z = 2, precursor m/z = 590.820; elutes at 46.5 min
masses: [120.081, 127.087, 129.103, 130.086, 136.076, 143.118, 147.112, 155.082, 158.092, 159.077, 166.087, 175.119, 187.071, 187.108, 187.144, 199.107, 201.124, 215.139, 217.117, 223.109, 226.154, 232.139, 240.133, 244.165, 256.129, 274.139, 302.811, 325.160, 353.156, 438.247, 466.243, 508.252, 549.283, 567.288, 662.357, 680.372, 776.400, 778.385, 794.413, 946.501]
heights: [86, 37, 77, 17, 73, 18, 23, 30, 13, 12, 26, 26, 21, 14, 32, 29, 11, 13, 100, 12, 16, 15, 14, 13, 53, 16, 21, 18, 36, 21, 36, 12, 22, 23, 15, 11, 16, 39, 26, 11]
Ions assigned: 159.077 b(2)+ | 199.107 y(2)-H2O+ | 217.117 y(2)+ | 256.129 y(3)-H2O+ | 274.139 y(3)+ | 325.160 a(4)+ | 353.156 b(4)+ | 438.247 a(5)+ | 466.243 b(5)+ | 549.283 b(6)-H2O+ | 567.288 b(6)+ | 662.357 b(7)-H2O+ | 680.372 b(7)+ | 776.400 b(9)-H2O+ | 794.413 b(9)+ | 946.501 b(11)-H2O+
Putative IDs:
1. TGGHLTIGGLGPT (0.99)
PTMs: none
Molecular formula: C51H85N15O17
Measured neutral mass: 1179.625 Da
Cleavage: one end was not made by the enzyme
Order not fixed by the main ion series: T1-G2, G3-H4, P12-T13

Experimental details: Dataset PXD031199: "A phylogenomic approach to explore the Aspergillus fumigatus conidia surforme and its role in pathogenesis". The sample: material: conidial surface peptides (trypsin shaving); medium: potato dextrose agar. The proteins were cleaved with trypsin. Instrument = Q Exactive HF.